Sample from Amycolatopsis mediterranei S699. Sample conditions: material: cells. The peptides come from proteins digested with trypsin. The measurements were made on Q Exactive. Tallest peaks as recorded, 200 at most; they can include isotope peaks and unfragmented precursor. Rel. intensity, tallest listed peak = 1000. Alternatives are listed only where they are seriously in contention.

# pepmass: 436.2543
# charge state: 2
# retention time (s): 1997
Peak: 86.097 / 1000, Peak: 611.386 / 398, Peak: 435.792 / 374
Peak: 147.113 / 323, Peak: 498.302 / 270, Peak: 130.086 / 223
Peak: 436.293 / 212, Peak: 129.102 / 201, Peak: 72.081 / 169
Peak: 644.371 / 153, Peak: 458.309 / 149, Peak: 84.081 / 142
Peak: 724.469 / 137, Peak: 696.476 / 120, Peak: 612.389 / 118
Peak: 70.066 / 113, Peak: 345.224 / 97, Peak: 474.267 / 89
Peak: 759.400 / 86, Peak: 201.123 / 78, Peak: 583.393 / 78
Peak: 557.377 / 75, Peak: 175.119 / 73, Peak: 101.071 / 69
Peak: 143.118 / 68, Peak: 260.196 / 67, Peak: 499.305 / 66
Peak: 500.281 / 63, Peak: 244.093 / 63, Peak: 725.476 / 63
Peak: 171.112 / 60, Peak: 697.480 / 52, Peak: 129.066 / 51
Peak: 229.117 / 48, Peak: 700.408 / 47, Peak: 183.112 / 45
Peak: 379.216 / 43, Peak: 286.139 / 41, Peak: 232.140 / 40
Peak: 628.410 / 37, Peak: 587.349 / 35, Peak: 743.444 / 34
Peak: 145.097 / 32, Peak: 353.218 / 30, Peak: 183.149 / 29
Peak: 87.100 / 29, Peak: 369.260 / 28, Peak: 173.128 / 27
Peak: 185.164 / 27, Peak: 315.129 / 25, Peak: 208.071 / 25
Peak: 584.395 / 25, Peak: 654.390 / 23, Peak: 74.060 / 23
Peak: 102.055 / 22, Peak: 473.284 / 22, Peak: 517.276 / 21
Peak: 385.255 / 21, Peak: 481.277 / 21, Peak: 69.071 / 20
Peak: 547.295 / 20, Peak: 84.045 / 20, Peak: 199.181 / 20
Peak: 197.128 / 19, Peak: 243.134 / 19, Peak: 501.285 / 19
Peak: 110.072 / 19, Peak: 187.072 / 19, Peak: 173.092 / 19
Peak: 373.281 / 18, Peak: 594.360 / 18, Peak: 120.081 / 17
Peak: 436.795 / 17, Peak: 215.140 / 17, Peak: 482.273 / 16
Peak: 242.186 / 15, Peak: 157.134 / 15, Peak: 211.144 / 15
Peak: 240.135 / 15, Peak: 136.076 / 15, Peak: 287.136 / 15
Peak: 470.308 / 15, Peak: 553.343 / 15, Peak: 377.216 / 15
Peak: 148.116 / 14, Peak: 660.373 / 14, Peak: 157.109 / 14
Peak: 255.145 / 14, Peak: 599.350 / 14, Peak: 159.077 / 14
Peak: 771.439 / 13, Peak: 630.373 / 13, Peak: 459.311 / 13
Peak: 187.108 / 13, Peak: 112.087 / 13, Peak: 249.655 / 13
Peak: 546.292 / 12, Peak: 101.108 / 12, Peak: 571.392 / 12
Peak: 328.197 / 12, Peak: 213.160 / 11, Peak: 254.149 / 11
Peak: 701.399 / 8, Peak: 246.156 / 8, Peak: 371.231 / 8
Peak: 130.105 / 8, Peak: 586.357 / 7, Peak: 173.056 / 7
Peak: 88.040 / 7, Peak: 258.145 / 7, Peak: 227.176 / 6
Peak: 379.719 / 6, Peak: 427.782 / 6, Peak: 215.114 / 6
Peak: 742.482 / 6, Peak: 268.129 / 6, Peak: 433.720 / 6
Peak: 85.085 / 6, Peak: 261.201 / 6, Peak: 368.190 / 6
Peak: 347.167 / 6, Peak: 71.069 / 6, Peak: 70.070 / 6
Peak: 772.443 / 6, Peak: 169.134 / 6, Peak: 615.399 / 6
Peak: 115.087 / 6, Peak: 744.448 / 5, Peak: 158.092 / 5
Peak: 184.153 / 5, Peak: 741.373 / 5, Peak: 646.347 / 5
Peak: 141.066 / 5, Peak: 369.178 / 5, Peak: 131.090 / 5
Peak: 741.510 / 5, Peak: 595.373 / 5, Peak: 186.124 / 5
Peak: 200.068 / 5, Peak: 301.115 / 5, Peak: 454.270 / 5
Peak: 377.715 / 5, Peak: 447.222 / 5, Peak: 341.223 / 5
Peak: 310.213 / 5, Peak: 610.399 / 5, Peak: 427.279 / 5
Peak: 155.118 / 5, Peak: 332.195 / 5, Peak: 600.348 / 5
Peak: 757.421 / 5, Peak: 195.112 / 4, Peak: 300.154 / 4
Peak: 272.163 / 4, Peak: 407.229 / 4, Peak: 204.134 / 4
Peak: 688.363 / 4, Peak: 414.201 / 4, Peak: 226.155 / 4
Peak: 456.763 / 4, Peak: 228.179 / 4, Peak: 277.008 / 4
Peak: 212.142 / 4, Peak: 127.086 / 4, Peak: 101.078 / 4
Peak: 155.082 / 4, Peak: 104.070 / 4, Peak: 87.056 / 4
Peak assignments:
175.12: y1 +R
232.14: y2 +G
345.22: y3 +I
458.31: y4 +L
557.38: y5 +V
628.41: y6 +A
743.44: y7 +D
129.07: b2 +GA
244.09: b3 +D
315.13: b4 +A
414.20: b5 +V
157.11: y1-H2O
158.09: y1-NH3
215.11: y2-NH3
328.20: y3-NH3
611.39: y6-NH3
101.07: a2
287.14: a4
286.14: int DAV
72.08: imm V
86.10: imm L/I
88.04: imm D
112.09: imm R-NH3
87.10: imm L/I 13C
459.31: y4 13C
612.39: y6-NH3 13C
744.45: y7 13C
Rank 1: GADAVLIGR 0.99
PTMs: none
Elemental formula: C37H66N12O12
Bond coverage: 7 of 8
Protein match: L-lactate dehydrogenase (RAM_10735, A0A9R0NU08)
Location: 347-355
Precursor neutral mass: 870.494 Da
Further peaks fit a co-eluting peptide: RVIELIK (2+), giving y1 147.11, y2 260.20, b3 369.26, y3 373.28, b4 498.30, b6 724.47